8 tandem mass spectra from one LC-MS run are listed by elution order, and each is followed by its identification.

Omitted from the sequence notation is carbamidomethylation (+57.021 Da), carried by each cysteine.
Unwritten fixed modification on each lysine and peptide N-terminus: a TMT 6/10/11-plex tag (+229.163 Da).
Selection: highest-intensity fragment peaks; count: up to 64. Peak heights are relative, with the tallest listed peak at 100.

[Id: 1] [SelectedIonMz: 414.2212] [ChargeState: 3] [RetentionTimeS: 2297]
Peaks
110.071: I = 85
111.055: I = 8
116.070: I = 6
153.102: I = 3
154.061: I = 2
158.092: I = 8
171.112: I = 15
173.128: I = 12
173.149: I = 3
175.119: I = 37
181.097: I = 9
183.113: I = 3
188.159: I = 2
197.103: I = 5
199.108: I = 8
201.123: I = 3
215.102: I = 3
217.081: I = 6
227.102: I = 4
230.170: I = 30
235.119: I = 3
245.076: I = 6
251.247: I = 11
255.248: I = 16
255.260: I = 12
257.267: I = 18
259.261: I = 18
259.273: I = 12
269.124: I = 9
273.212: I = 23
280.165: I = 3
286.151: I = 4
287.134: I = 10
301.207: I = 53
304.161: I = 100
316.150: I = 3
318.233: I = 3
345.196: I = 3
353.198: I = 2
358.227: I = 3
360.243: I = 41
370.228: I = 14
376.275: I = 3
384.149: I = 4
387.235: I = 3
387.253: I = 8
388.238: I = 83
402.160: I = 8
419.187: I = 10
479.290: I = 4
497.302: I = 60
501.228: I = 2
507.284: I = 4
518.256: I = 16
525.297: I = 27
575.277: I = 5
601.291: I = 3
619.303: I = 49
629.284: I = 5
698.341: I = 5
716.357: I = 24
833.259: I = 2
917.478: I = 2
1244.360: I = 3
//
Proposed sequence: ASHPTVDER
Match confidence: 0.99
Other candidates: none
Ion assignments: 304.161 [y2]; 110.071 [Imm-H]; 388.238 [b2]; 497.302 [a3]; 301.207 [b1]; 619.303 [y5]; 360.243 [a2]; 175.119 [y1]; 230.170 [intact tag]; 525.297 [b3]; 716.357 [y6]; 273.212 [a1]; 518.256 [y4]; 171.112 [internal-PT-CO]; 370.228 [b2-H2O]; 173.128 [internal-TV-CO]; 287.134 [y2-NH3]; 419.187 [y3]; 181.097 [internal-PT-H2O]; 158.092 [y1-NH3]; 402.160 [y3-NH3]; 199.108 [internal-PT]; 245.076 [internal-DE]; 217.081 [internal-DE-CO]; 698.341 [y6-H2O]; 286.151 [y2-H2O]; 507.284 [b3-H2O]; 601.291 [y5-H2O]; 316.150 [internal-TVD]; 215.102 [internal-VD]; 183.113 [internal-TV-H2O]; 201.123 [internal-TV]; 235.119 [internal-HP]; 353.198 [b5-H2O^2]; 501.228 [y4-NH3]

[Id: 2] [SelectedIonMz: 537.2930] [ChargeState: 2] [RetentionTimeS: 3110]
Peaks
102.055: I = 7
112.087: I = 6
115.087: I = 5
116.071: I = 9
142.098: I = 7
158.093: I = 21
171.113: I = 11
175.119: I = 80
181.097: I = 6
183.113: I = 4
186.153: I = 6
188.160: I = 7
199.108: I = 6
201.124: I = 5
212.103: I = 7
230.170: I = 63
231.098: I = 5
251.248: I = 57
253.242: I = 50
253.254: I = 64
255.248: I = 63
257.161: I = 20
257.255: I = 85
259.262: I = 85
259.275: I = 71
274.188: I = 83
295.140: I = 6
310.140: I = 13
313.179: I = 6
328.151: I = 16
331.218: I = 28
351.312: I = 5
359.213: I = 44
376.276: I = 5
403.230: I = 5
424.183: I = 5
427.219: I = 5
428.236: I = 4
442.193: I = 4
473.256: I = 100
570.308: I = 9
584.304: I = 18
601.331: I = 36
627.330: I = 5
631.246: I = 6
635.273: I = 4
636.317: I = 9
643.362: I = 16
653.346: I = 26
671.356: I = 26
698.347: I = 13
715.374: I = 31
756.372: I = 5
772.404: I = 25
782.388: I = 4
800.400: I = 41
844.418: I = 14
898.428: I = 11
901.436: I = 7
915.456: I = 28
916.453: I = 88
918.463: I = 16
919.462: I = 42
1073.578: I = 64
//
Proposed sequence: ENPTEVR
Match confidence: 0.99
Other candidates: none
Ion assignments: 473.256 [b2]; 274.188 [y2]; 175.119 [y1]; 1073.578 [precursor]; 230.170 [intact tag]; 359.213 [b1]; 800.400 [b5]; 601.331 [y5]; 715.374 [y6]; 331.218 [a1]; 653.346 [b4-H2O]; 671.356 [b4]; 772.404 [a5]; 158.093 [y1-NH3]; 257.161 [y2-NH3]; 584.304 [y5-NH3]; 328.151 [internal-PTE]; 643.362 [a4]; 698.347 [y6-NH3]; 310.140 [internal-PTE-H2O]; 570.308 [b3]; 102.055 [Imm-E]; 112.087 [Imm-R-NH3]; 427.219 [internal-PTEV]; 403.230 [y3]; 782.388 [b5-H2O]; 442.193 [internal-NPTE]

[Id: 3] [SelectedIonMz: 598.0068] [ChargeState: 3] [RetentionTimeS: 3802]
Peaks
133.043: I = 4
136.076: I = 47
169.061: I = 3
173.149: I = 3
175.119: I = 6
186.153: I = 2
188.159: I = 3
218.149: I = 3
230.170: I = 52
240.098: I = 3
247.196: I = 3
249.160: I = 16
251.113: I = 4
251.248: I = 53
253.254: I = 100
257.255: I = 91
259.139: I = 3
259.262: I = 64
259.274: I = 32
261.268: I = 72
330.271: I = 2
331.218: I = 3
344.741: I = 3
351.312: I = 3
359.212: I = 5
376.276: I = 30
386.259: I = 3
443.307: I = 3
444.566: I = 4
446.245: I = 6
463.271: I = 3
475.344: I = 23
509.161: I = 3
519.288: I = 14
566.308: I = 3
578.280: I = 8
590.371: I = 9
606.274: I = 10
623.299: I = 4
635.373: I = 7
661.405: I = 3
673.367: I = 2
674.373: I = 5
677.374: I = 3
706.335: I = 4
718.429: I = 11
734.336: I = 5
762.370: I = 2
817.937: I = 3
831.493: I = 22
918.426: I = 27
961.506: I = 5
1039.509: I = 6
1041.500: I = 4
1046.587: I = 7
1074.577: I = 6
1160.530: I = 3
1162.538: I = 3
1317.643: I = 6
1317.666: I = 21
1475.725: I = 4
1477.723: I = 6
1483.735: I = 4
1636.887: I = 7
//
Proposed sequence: KEDNEGADVK
Match confidence: 0.90
Other candidates: none
Ion assignments: 230.170 [intact tag]; 376.276 [y1]; 475.344 [y2]; 831.493 [b3]; 1317.666 [b8]; 718.429 [y5]; 590.371 [y3]; 1046.587 [a5]; 1074.577 [b5]; 961.506 [y7]; 566.308 [b6^2]; 661.405 [y4]

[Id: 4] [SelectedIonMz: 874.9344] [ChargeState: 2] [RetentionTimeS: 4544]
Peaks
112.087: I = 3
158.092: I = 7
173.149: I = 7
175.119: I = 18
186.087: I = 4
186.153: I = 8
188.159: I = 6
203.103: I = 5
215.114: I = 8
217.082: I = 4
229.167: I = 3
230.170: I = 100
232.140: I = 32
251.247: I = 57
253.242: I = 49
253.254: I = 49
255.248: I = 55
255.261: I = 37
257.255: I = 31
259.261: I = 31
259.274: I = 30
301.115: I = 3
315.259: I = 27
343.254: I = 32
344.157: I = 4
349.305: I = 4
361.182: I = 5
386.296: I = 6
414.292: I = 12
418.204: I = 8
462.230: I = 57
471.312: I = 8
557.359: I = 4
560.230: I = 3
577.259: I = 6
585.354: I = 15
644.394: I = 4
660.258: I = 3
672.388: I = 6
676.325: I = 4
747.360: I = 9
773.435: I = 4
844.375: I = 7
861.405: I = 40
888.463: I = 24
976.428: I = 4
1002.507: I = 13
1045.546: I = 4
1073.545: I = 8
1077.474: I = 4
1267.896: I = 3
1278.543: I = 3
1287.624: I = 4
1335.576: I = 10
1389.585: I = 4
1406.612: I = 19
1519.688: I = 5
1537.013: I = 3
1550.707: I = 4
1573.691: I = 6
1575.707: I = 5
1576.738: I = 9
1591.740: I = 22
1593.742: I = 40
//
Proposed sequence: LAGNSTDNAVDTEGR
Match confidence: 0.99
Other candidates: none
Ion assignments: 230.170 [intact tag]; 462.230 [y4]; 861.405 [y8]; 232.140 [y2]; 343.254 [b1]; 315.259 [a1]; 888.463 [b7]; 1406.612 [y14]; 175.119 [y1]; 585.354 [b4]; 1002.507 [b8]; 414.292 [b2]; 1335.576 [y13]; 747.360 [y7]; 1073.545 [b9]; 215.114 [y2-NH3]; 471.312 [b3]; 158.092 [y1-NH3]; 844.375 [y8-NH3]; 672.388 [b5]; 577.259 [y5]; 386.296 [a2]; 361.182 [y3]; 644.394 [a5]; 773.435 [b6]; 1077.474 [y10]; 344.157 [y3-NH3]; 1389.585 [y14-NH3]; 1045.546 [a9]; 557.359 [a4]; 676.325 [y6]; 976.428 [y9]; 1287.624 [b11]; 560.230 [y5-NH3]; 112.087 [Imm-R-NH3]; 301.115 [internal-DNA]; 1278.543 [y12]

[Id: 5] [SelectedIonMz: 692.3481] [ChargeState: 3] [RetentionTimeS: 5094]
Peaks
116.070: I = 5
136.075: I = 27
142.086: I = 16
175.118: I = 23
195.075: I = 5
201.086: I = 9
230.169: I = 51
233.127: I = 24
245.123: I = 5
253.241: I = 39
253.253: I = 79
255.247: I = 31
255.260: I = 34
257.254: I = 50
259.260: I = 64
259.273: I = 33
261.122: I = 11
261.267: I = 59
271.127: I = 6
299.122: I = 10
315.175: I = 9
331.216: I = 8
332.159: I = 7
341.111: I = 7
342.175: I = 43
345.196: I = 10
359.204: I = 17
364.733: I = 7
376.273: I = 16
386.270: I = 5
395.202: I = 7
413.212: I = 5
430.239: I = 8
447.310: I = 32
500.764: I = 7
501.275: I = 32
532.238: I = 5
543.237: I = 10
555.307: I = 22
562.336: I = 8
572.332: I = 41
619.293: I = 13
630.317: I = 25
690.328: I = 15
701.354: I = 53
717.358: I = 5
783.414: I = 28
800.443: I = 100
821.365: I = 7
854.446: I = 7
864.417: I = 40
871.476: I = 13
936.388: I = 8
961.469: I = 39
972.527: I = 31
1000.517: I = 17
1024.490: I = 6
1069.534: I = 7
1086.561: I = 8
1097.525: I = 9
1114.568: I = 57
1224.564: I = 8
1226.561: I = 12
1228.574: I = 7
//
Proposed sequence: RADLDAENPYAEAAPSR
Match confidence: 0.99
Other candidates: none
Ion assignments: 800.443 [b5]; 1114.568 [b8]; 701.354 [y7]; 230.169 [intact tag]; 342.175 [y3-NH3]; 572.332 [b3]; 864.417 [y8]; 961.469 [y9]; 501.275 [y5]; 972.527 [a7]; 783.414 [b5-NH3]; 136.075 [Imm-Y]; 630.317 [y6]; 233.127 [internal-PY-CO]; 175.118 [y1]; 555.307 [b3-NH3]; 359.204 [y3]; 1000.517 [b7]; 871.476 [b6]; 261.122 [internal-PY]; 201.086 [internal-AE]; 430.239 [y4]; 500.764 [b7^2]; 332.159 [internal-PYA]; 854.446 [b6-NH3]; 413.212 [y4-NH3]; 532.238 [internal-PYAEA]; 386.270 [b1]; 245.123 [y2-NH3]

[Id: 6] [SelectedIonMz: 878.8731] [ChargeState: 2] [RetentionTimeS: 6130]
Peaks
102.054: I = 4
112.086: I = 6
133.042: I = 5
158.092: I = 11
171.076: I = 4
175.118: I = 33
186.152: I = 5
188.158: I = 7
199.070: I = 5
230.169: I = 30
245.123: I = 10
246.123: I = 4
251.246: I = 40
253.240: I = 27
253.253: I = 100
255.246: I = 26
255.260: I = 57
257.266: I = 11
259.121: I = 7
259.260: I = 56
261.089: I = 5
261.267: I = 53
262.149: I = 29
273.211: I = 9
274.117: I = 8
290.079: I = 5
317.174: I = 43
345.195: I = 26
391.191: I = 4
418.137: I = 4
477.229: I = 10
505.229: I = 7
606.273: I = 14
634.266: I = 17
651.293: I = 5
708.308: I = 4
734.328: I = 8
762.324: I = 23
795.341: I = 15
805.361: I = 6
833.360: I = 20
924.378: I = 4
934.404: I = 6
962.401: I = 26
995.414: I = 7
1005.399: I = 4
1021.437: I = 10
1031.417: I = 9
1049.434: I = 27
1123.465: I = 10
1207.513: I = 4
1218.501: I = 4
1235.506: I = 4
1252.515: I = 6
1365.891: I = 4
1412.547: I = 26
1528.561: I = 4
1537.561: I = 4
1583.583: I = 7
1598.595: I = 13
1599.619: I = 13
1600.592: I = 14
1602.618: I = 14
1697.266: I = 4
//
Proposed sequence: DCEQAESWMESR
Match confidence: 0.99
Other candidates: none
Ion assignments: 175.118 [y1]; 230.169 [intact tag]; 262.149 [y2]; 1049.434 [b7]; 1412.547 [y11]; 345.195 [b1]; 962.401 [b6]; 762.324 [b4]; 833.360 [b5]; 634.266 [b3]; 795.341 [y6]; 606.273 [a3]; 158.092 [y1-NH3]; 477.229 [a2]; 1123.465 [y9]; 245.123 [y2-NH3]; 1021.437 [a7]; 1031.417 [b7-H2O]; 734.328 [a4]; 505.229 [b2]; 995.414 [y8]; 934.404 [a6]; 805.361 [a5]; 112.086 [Imm-R-NH3]; 1252.515 [y10]; 133.042 [Imm-C(cam)]; 708.308 [y5]; 1207.513 [a8]; 418.137 [internal-CEQ]; 391.191 [y3]; 1235.506 [b8]; 102.054 [Imm-E]; 924.378 [y7]

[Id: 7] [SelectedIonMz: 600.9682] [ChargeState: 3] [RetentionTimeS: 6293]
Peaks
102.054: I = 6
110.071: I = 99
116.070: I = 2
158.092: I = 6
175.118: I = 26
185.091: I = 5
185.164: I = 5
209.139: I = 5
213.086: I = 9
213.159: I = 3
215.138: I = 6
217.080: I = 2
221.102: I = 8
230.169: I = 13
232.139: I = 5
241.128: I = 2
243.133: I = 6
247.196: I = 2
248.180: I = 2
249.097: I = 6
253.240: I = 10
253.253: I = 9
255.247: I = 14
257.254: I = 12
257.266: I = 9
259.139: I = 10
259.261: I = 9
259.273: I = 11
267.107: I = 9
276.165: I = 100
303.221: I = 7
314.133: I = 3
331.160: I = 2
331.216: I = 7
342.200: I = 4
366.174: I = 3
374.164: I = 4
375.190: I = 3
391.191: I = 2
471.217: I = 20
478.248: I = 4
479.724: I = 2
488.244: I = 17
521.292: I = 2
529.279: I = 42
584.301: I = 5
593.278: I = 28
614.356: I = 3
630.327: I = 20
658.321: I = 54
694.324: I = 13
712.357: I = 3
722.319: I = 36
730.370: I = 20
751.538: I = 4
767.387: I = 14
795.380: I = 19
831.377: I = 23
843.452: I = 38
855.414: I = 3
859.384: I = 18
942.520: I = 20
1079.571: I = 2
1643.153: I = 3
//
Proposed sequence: TM(+15.99)DEHVIELPDTR
Match confidence: 0.99
Other candidates: none
Ion assignments: 276.165 [y2]; 110.071 [Imm-H]; 658.321 [b4-CH4SO]; 529.279 [b3-CH4SO]; 843.452 [y7]; 722.319 [b4]; 593.278 [b3]; 175.118 [y1]; 831.377 [a5]; 730.370 [y6]; 471.217 [y4-NH3]; 942.520 [y8]; 795.380 [b5-CH4SO]; 859.384 [b5]; 488.244 [y4]; 230.169 [intact tag]; 694.324 [a4]; 259.139 [y2-NH3]; 267.107 [internal-EH]; 213.086 [internal-PD]; 331.216 [b1]; 303.221 [a1]; 243.133 [internal-IE]; 102.054 [Imm-E]; 249.097 [internal-EH-H2O]; 215.138 [internal-IE-CO]; 158.092 [y1-NH3]; 185.091 [internal-PD-CO]; 185.164 [internal-VI-CO]; 584.301 [y5-NH3]; 374.164 [y3-NH3]; 478.248 [b2]; 342.200 [internal-VIE]; 366.174 [internal-EHV]; 314.133 [internal-PDT]; 712.357 [y6-H2O]; 213.159 [internal-VI]; 391.191 [y3]; 217.080 [internal-DT]; 1079.571 [y9]; 479.724 [b6^2]

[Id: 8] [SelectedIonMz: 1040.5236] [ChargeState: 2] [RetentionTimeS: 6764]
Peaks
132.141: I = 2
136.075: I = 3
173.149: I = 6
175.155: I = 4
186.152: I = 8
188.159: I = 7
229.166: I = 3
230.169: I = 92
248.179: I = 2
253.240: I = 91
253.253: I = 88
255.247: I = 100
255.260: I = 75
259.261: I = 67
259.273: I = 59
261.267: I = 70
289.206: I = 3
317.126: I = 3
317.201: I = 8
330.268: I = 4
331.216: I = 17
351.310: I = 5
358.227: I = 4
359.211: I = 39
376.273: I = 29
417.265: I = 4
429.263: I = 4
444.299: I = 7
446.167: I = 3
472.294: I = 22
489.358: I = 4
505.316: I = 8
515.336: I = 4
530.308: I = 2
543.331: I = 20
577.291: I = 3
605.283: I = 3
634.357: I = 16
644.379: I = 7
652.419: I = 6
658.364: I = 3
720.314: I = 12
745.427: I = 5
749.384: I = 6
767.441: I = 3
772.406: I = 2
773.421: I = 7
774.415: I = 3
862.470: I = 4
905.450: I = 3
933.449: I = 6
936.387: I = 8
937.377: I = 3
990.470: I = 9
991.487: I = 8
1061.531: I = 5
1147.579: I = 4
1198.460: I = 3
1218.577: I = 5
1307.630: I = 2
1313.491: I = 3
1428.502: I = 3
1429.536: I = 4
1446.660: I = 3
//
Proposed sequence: ELATECGVELDEEK
Match confidence: 0.99
Other candidates: none
Ion assignments: 230.169 [intact tag]; 359.211 [b1]; 376.273 [y1]; 472.294 [b2]; 543.331 [b3]; 331.216 [a1]; 634.357 [y3]; 990.470 [b7]; 505.316 [y2]; 773.421 [b5]; 444.299 [a2]; 644.379 [b4]; 933.449 [b6]; 749.384 [y4]; 745.427 [a5]; 1218.577 [b9]; 862.470 [y5]; 515.336 [a3]; 905.450 [a6]; 317.126 [internal-CGV]; 446.167 [internal-ECGV]; 1307.630 [y9]

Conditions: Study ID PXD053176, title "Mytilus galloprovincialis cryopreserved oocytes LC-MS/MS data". Sample species: Mytilus galloprovincialis. Recorded for this sample: material: oocytes; multiplexed conditions: seawater control, DMSO 1.5 M, ethylene glycol 1.5 M, each cryoprotectant with flash freezing or monitored slow freezing; fraction: 1. Cleavage enzyme: trypsin. Acquired on LTQ Orbitrap Elite.